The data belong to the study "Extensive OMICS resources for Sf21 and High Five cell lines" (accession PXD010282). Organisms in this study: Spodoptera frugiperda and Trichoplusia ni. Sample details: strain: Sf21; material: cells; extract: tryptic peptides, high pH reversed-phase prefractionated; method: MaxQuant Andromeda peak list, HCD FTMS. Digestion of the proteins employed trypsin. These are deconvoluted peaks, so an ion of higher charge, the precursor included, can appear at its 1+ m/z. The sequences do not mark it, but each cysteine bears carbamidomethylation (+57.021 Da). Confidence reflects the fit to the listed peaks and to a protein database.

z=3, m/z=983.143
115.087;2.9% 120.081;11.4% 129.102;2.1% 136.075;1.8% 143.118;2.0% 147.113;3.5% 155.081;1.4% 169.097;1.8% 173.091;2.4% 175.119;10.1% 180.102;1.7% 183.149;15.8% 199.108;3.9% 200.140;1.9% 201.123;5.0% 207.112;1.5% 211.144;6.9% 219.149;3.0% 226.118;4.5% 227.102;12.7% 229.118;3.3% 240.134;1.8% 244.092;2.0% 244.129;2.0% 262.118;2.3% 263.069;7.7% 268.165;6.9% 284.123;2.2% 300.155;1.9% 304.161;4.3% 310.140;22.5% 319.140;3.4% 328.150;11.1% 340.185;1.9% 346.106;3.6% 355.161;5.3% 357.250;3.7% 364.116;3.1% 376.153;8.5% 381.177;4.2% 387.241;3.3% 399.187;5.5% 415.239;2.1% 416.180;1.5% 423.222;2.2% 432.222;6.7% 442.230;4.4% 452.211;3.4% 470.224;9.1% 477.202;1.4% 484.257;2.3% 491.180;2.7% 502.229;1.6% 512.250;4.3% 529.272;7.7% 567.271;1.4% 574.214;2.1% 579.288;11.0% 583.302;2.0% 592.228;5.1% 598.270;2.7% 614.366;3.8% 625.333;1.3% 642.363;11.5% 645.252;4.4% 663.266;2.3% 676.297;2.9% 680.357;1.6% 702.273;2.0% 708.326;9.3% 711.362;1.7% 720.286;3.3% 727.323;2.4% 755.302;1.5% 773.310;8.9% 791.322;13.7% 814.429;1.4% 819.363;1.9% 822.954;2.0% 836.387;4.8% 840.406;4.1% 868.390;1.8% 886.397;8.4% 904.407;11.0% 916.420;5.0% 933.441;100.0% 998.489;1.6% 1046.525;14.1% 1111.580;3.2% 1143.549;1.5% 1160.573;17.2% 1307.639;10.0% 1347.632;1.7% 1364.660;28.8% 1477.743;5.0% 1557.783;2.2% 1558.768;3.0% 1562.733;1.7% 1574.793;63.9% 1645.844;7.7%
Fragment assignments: 175.119 -> y1 +R; 304.161 -> y2 +E; 432.222 -> y3 +Q; 579.288 -> y4 +F; 708.326 -> y5 +E; 836.387 -> y6 +Q; 933.441 -> y7 +P; 1046.525 -> y8 +L; 1160.573 -> y9 +N; 1307.639 -> y10 +F; 1364.660 -> y11 +G; 1477.743 -> y12 +I; 1574.793 -> y13 +P; 1645.844 -> y14 +A; 229.118 -> b2 +DL; 376.153 -> b3 +M(+15.99); 491.180 -> b4 +D; 592.228 -> b5 +T; 663.266 -> b6 +A; 720.286 -> b7 +G; 791.322 -> b8 +A; 904.407 -> b9 +L; 819.363 -> y6-NH3; 916.420 -> y7-NH3; 1143.549 -> y9-NH3; 1347.632 -> y11-NH3; 574.214 -> b5-H2O; 645.252 -> b6-H2O; 702.273 -> b7-H2O; 727.323 -> b8-CH4SO; 773.310 -> b8-H2O; 840.406 -> b9-CH4SO; 886.397 -> b9-H2O; 201.123 -> a2; 155.081 -> int(TA-H2O); 169.097 -> int(AP); 173.091 -> int(TA); 183.149 -> int(LP-CO); 199.108 -> int(PE-CO); 211.144 -> int(LP); 226.118 -> int(PQ); 227.102 -> int(PE); 240.134 -> int(AAP); 244.129 -> int(TAA); 262.118 -> int(FN); 263.069 -> int(M(+15.99)D); 268.165 -> int(PIG); 310.140 -> int(PET-H2O); 319.140 -> int(GFN); 328.150 -> int(PET); 340.185 -> int(LPE); 346.106 -> int(M(+15.99)DT-H2O); 355.161 -> int(PQE); 364.116 -> int(M(+15.99)DT); 399.187 -> int(PETA); 470.224 -> int(PETAA); 477.202 -> int(LM(+15.99)DT); 502.229 -> int(PQEF); 529.272 -> int(PIGFN); 642.363 -> int(PIGFNL); 120.081 -> immonium F
Top candidate: DLM(+15.99)DTAGALPETAAPIGFNLPQEFQER [firm, 99%]
Molecular formula: C129H199N33O44S
Cleavages seen: 22 of 26
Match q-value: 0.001
Observed mass: 2946.407 Da
Order taken from the database: D1-L2, P10-A13